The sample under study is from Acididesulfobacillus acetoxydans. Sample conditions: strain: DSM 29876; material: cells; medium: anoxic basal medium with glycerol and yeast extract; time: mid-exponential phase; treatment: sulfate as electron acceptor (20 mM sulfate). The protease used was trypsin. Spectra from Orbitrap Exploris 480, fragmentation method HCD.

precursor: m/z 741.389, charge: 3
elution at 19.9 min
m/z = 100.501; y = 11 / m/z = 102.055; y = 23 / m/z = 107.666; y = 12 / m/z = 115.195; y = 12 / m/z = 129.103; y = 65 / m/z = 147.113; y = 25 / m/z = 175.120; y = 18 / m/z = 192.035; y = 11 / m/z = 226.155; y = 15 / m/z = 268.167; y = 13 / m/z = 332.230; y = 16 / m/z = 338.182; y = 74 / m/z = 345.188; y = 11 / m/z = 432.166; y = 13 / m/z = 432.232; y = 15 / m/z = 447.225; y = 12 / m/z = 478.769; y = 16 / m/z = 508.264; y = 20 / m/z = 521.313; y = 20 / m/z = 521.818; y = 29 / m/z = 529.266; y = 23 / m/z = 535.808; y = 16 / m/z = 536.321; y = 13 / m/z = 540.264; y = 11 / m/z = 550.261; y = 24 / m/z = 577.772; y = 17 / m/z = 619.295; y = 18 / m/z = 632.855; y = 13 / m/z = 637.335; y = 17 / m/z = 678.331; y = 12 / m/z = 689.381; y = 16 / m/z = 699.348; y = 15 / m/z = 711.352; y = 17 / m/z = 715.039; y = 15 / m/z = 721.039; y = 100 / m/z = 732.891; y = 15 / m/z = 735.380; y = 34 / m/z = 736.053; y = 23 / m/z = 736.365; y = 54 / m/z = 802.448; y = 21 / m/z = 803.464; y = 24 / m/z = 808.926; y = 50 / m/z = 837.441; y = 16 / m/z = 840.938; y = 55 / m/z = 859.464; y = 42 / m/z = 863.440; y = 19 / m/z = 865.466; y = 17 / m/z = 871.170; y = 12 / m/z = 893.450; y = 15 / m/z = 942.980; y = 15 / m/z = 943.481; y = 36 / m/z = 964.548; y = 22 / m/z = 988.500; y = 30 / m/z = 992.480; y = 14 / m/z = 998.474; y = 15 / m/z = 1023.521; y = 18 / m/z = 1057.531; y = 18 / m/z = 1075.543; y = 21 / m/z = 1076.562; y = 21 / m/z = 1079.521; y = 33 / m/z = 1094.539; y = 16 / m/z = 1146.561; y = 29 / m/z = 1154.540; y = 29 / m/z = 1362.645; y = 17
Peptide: RQFKEIPGIMEGTGKPDYR
Certainty: 99%
Cleavages seen: 9 of 18; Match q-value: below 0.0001; Protein: Putative K(+)-stimulated pyrophosphate-energized sodium pump (hppA, A0A8S0VVN1); Species: Acididesulfobacillus acetoxydans; Neutral mass: 2221.145 Da; Order taken from the database: R1-F3, K4-E5, P7-G8, I9-E11, G12-T13, G14-K15, P16-D17
Assignments:
175.12,y(1)
338.18,y(2)
550.26,y(4)
735.38,y(6)
893.45,y(8)
447.23,y(8)²⁺
432.23,b(3)
689.38,b(5)
345.19,b(5)²⁺
802.45,b(6)
478.77,b(8)²⁺
942.98,b(17)²⁺
102.06,immonium E